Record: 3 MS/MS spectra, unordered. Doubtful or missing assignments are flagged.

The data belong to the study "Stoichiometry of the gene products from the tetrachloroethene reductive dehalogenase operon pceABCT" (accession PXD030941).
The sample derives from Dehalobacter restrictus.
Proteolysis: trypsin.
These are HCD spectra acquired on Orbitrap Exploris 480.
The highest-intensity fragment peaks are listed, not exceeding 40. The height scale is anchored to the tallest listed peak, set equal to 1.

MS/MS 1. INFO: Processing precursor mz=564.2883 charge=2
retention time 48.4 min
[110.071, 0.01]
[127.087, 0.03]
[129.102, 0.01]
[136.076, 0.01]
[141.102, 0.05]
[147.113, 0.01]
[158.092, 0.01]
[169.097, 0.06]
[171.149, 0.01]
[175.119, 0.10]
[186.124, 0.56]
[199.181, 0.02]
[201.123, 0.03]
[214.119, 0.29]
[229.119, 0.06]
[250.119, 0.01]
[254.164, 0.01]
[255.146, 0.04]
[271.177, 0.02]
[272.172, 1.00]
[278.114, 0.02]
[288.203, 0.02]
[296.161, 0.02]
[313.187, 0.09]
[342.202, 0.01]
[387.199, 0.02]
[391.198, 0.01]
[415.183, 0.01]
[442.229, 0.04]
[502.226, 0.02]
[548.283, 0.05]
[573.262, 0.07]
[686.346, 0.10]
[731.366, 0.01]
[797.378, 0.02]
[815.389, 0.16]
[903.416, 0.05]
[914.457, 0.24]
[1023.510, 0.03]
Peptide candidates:
1. NVVEIADDPR | 99%
Calculated mass: 1126.5619 Da
Bond coverage: 8 of 9
Observed mass: 1126.562 Da
Residues the ladder does not order: N1-V2
Marked peaks:
- 175.119: y1
- 272.172: y2
- 387.199: y3
- 502.226: y4
- 573.262: y5
- 686.346: y6
- 815.389: y7
- 914.457: y8
- 214.119: b2
- 313.187: b3
- 442.229: b4
- 158.092: y1-NH3
- 255.146: y2-NH3
- 797.378: y7-H2O
- 296.161: b3-NH3
- 186.124: a2
- 201.123: int. VE-CO
- 229.119: int. VE
- 342.202: int. VEI
- 415.183: int. IADD

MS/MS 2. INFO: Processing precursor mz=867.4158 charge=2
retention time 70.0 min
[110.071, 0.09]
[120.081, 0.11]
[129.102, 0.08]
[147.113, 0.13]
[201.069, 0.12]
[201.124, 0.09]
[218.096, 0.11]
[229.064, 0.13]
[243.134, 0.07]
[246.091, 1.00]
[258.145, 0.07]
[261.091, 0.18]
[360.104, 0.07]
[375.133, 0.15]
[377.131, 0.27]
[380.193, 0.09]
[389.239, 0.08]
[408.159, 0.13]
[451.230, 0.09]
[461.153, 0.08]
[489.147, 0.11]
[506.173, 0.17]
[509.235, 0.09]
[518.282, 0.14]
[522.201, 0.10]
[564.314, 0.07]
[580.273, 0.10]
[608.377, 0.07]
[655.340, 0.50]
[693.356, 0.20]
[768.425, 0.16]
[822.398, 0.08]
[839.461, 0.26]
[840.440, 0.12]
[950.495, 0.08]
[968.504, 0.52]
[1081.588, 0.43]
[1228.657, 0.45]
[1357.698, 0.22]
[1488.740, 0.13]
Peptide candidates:
1. MNMEFIEAIHELEK | 50%
2. MNMEFIEALHELEK | 50%
The sequence fits with Ile and with Leu.
Observed mass: 1732.817 Da
Marked peaks, taking the likeliest candidate:
- 147.113: y1
- 389.239: y3
- 518.282: y4
- 655.340: y5
- 768.425: y6
- 839.461: y7
- 968.504: y8
- 1081.588: y9
- 1228.657: y10
- 1357.698: y11
- 1488.740: y12
- 246.091: b2
- 377.131: b3
- 506.173: b4
- 129.102: y1-H2O
- 258.145: y2-H2O
- 950.495: y8-H2O
- 229.064: b2-NH3
- 360.104: b3-NH3
- 489.147: b4-NH3
- 218.096: a2
- 243.134: int. IE
- 261.091: int. ME
- 375.133: int. NME
- 380.193: int. IHE
- 408.159: int. MEF
- 451.230: int. EAIH
- 509.235: int. HELE
- 522.201: int. NMEF
- 110.071: immonium H
- 120.081: immonium F

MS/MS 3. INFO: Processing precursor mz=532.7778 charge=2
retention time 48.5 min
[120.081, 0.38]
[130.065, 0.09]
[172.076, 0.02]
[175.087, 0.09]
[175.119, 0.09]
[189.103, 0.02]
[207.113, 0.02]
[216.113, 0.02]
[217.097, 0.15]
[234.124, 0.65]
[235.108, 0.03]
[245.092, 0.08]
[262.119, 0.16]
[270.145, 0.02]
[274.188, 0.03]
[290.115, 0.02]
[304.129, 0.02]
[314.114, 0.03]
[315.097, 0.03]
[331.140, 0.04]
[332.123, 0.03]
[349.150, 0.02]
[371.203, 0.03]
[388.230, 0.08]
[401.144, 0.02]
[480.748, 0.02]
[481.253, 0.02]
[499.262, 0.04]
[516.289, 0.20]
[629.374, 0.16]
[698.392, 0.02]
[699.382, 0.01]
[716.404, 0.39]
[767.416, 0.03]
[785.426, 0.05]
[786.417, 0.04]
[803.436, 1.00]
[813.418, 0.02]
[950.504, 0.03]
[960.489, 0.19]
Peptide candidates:
1. NFSSLQNVR | 99%
Calculated mass: 1063.5411 Da
Bond coverage: 8 of 8
Observed mass: 1063.541 Da
Residues the ladder does not order: none
Marked peaks:
- 175.119: y1
- 274.188: y2
- 388.230: y3
- 516.289: y4
- 629.374: y5
- 716.404: y6
- 803.436: y7
- 950.504: y8
- 262.119: b2
- 349.150: b3
- 371.203: y3-NH3
- 499.262: y4-NH3
- 698.392: y6-H2O
- 699.382: y6-NH3
- 785.426: y7-H2O
- 786.417: y7-NH3
- 245.092: b2-NH3
- 331.140: b3-H2O
- 332.123: b3-NH3
- 234.124: a2
- 207.113: int. FS-CO
- 217.097: int. FS-H2O
- 235.108: int. FS
- 120.081: immonium F